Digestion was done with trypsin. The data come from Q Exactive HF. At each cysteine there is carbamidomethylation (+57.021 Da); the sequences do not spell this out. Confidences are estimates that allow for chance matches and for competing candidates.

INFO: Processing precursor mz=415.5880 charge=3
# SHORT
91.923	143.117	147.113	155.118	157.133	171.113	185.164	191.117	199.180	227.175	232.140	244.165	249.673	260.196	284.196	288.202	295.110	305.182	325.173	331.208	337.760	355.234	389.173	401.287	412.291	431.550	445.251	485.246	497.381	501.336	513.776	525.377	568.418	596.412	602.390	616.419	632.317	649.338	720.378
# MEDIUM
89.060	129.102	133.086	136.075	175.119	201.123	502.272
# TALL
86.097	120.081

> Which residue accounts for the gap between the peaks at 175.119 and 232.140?
Delta = 57.021; match: glycine (G) (residue mass 57.021).

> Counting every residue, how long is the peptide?
Residues: 12.

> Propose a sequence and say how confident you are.
KLGILAFGNVGR, probability 99%

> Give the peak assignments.
86.097 imm(L/I); 120.081 imm(F); 143.117 int(LG-CO); 171.113 int(LG); 175.119 y_1; 199.180 int(IL-CO); 227.175 int(IL); 232.140 y_2; 284.196 int(LGI); 325.173 y_6^2; 331.208 y_3; 355.234 int(GILA); 412.291 b_4; 445.251 y_4; 485.246 y_5-NH3; 497.381 a_5; 502.272 y_5; 525.377 b_5; 568.418 a_6; 596.412 b_6; 632.317 y_6-NH3; 649.338 y_6; 720.378 y_7

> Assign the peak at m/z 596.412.
The ion b_6 gives the peak at m/z 596.412; it corresponds to the first 6 residues (KLGILA), charge 1+.

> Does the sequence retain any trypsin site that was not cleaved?
Missed after K1; count 1.

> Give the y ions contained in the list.
y1, y2, y3, y4, y5, y6 and y7.

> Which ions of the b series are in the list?
b4, b5 and b6.